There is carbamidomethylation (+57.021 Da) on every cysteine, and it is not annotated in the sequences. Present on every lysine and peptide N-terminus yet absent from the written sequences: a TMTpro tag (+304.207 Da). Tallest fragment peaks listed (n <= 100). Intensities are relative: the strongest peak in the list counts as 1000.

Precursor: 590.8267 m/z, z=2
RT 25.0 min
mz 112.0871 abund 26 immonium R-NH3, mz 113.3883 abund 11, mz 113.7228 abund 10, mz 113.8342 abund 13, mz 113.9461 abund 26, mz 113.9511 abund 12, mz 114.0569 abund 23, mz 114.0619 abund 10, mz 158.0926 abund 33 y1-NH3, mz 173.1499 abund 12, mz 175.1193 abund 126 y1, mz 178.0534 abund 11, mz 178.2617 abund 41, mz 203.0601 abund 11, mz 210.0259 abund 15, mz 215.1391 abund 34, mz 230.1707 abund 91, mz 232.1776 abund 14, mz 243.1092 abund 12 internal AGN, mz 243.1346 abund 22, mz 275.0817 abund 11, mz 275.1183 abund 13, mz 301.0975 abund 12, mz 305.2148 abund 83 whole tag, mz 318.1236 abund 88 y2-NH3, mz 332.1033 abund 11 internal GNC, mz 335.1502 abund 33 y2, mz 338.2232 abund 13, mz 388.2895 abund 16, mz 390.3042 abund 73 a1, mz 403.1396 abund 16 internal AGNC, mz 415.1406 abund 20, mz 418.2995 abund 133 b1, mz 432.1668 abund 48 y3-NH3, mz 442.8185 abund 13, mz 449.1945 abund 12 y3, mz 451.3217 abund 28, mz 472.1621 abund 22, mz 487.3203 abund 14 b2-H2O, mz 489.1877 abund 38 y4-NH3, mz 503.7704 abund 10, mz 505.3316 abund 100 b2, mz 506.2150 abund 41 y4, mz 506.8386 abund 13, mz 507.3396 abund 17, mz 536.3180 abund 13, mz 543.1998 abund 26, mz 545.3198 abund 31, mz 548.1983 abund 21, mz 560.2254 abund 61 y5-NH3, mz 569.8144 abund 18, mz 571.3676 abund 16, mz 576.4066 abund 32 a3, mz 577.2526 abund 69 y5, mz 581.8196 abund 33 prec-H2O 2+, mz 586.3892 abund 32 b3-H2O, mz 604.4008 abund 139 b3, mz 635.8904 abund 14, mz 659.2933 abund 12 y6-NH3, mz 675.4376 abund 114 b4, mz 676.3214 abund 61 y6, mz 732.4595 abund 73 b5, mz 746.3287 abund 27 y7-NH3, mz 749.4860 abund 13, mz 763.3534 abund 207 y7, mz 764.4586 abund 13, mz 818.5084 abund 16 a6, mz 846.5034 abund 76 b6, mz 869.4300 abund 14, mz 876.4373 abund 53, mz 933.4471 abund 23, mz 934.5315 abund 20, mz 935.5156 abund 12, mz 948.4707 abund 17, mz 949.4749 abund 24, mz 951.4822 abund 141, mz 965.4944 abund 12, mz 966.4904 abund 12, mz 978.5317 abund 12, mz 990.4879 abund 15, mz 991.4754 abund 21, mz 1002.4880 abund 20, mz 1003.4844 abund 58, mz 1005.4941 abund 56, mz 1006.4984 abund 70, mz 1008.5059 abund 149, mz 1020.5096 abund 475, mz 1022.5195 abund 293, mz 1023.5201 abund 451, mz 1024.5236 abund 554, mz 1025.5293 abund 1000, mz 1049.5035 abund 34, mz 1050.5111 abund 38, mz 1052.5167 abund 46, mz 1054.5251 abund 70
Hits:
1) LSVAGNCR (prob. 99%)
Modifications: only the fixed ones
Molecular formula: C42[13C]7H86N14[15N]2O15S
Monoisotopic mass: 1179.6355 Da
Precursor error: +2.8 ppm
Explained intensity: 29%
From protein: NADH-ubiquinone oxidoreductase 75 kDa subunit, mitochondrial (Ndufs1, Q91VD9)
Protein positions: 69-76

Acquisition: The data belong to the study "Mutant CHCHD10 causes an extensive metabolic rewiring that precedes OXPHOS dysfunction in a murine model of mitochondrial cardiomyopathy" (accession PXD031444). The sample originates from Mus musculus. Sample conditions: material: heart. Enzyme used for proteolysis: trypsin. Tandem mass spectra were obtained on Orbitrap Fusion Lumos by means of HCD fragmentation.